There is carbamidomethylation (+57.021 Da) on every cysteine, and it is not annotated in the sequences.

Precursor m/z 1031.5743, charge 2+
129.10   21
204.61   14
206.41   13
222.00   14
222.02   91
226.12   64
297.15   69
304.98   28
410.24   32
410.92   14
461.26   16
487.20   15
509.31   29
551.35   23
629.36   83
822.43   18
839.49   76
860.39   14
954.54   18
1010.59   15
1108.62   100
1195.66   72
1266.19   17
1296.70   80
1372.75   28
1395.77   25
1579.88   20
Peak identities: y5+ 461.26 | y7+ 629.36 | y9+ 839.49 | y12+ 1108.62 | y13+ 1195.66 | y14+ 1296.70 | y15+ 1395.77 | y17+ 1579.88 | y1-H2O+ 129.10 | PQ internal 226.12 | PQA internal 297.15 | PQAL internal 410.24 | PQALV internal 509.31
Peptide: EKPQALVTSPATPLPAGSGIK [very likely]
Modifications: none
Theoretical neutral mass: 2061.1470 Da
Precursor error: -6.3 ppm
Bonds covered: 8 of 20
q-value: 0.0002
Precursor neutral mass: 2061.134 Da

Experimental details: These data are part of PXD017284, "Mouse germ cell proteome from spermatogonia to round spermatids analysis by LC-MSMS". Taxon: Mus musculus. Recorded for this sample: material: male germ cells; fraction: fraction 4. Digest: trypsin. MS instrument: Q Exactive HF | fragmentation: HCD.